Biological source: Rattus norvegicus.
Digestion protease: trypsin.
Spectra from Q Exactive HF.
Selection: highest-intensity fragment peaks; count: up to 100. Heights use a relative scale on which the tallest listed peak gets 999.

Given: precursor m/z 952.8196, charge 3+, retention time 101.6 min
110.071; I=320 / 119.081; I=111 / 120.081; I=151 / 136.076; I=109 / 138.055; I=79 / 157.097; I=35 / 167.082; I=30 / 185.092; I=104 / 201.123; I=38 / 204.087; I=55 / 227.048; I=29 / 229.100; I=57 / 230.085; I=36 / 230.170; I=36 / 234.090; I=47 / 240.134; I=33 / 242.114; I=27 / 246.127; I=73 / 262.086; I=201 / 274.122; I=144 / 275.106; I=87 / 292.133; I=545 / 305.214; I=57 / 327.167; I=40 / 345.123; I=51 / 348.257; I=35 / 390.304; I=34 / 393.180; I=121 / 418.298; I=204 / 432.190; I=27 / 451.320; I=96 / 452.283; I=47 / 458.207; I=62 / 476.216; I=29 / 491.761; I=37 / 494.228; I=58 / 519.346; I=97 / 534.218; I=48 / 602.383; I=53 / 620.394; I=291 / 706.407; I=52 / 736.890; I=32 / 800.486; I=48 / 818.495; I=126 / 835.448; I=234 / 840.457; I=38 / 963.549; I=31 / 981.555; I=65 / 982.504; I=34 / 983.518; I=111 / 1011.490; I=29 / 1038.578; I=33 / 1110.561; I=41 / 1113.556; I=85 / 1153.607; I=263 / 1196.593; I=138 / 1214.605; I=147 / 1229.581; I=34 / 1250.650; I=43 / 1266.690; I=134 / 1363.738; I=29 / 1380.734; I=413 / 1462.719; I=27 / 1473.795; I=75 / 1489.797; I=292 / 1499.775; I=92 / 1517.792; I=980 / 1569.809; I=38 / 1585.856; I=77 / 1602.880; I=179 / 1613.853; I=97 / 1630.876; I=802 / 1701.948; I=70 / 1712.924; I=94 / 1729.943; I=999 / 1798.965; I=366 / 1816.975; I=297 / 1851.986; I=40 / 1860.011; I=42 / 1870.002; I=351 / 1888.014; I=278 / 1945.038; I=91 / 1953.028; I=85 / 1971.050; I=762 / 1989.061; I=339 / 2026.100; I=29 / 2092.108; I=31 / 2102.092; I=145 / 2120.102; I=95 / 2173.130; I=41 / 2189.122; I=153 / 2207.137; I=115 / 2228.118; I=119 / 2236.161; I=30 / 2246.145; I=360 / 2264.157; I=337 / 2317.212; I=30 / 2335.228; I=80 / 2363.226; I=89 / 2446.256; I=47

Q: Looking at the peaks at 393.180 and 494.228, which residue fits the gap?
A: Observed difference: 101.048. Matching residue: threonine (T). Residue mass: 101.048.

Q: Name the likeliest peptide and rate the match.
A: [TMTpro]-LTTPTYGDLNHLVSATMSGVTTC[Carbamidomethyl]L - almost certain, 99%

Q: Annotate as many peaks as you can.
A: 292.133 -> y2, 393.180 -> y3, 494.228 -> y4, 418.298 -> b1, 519.346 -> b2, 620.394 -> b3, 818.495 -> b5, 981.555 -> b6, 1038.578 -> b7, 1153.607 -> b8, 1266.690 -> b9, 1380.734 -> b10, 1517.792 -> b11, 1630.876 -> b12, 1729.943 -> b13, 1816.975 -> b14, 1888.014 -> b15, 1989.061 -> b16, 2120.102 -> b17, 2207.137 -> b18, 2264.157 -> b19, 2363.226 -> b20, 274.122 -> y2-H2O, 476.216 -> y4-H2O, 602.383 -> b3-H2O, 800.486 -> b5-H2O, 963.549 -> b6-H2O, 1499.775 -> b11-H2O, 1613.853 -> b12-NH3, 1712.924 -> b13-NH3, 1798.965 -> b14-H2O, 1870.002 -> b15-H2O, 1971.050 -> b16-H2O, 2102.092 -> b17-H2O, 2189.122 -> b18-H2O, 2246.145 -> b19-H2O, 2446.256 -> b21-H2O, 390.304 -> a1, 1489.797 -> a11, 1602.880 -> a12, 1701.948 -> a13, 1860.011 -> a15, 2092.108 -> a17, 2236.161 -> a19, 2335.228 -> a20, 157.097 -> internal-GV, 201.123 -> internal-VT, 234.090 -> internal-TC[Carbamidomethyl]-CO, 262.086 -> internal-TC[Carbamidomethyl], 534.218 -> internal-PTYGD, 110.071 -> imm H, 136.076 -> imm Y, 305.214 -> intact tag

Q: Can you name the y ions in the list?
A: y2, y3 and y4.